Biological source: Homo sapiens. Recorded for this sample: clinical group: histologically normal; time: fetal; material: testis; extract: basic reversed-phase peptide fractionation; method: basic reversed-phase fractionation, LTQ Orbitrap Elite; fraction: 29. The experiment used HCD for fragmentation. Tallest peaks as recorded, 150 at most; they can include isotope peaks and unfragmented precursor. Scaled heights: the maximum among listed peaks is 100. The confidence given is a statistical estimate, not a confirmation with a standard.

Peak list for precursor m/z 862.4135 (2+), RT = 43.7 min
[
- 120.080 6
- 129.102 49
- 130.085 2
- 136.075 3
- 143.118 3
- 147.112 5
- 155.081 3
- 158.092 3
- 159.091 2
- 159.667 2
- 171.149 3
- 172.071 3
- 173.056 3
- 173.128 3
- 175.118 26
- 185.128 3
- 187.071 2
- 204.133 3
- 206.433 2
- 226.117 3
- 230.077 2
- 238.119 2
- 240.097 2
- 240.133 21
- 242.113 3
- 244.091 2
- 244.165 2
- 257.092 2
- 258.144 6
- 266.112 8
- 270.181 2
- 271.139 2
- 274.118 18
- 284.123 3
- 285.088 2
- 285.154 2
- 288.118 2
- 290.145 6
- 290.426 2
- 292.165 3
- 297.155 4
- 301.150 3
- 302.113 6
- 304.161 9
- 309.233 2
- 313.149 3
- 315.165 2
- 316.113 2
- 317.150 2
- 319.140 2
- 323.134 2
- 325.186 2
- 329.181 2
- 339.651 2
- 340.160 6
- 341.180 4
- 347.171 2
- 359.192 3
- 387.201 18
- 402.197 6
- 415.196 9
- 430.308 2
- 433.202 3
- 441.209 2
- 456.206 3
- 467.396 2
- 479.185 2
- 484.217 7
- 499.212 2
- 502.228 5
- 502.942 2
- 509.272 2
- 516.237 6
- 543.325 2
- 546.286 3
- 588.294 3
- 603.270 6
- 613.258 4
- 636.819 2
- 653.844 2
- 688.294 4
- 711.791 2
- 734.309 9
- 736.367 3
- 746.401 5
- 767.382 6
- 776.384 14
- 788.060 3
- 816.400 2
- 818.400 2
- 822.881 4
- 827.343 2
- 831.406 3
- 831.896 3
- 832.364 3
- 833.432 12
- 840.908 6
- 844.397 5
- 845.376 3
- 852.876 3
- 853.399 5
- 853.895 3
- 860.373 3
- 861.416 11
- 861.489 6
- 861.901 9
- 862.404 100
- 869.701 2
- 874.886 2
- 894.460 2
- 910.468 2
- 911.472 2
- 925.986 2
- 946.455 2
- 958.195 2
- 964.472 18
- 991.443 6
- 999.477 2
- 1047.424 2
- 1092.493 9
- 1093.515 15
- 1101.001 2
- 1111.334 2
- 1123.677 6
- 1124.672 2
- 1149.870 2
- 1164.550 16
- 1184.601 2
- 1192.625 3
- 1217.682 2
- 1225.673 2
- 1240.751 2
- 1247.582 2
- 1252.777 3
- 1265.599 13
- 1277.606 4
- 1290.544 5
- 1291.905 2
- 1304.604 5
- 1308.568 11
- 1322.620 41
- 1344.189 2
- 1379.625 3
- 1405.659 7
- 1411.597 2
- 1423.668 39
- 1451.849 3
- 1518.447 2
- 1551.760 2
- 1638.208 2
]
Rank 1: (+43.01)-Q(+0.98)KTGTAEMSSILEER
How sure: 0.99
Competing matches: none found
Calculated mass: 1722.8094 Da
From protein: ATP synthase F(1) complex subunit alpha, mitochondrial (ATP5F1A, P25705)
Location: 44-58
Species: Homo sapiens
Precursor neutral mass: 1722.812 Da
Residues whose order the peaks leave open: S10-I11
What each peak is:
* 175.118 = y1
* 304.161 = y2
* 433.202 = y3
* 546.286 = y4
* 746.401 = y6
* 833.432 = y7
* 964.472 = y8
* 1093.515 = y9
* 1164.550 = y10
* 1265.599 = y11
* 1322.620 = y12
* 1423.668 = y13
* 1551.760 = y14
* 776.384 = y14^2
* 173.056 = b1
* 301.150 = b2
* 402.197 = b3
* 158.092 = y1-NH3
* 415.196 = y3-H2O
* 816.400 = y7-NH3
* 946.455 = y8-H2O
* 1247.582 = y11-H2O
* 1304.604 = y12-H2O
* 1405.659 = y13-H2O
* 767.382 = y14-H2O^2
* 284.123 = b2-NH3
* 441.209 = b4-H2O
* 853.399 = precursor-H2O^2
* 862.404 = precursor^2
* 853.895 = precursor-H2O^2 isotope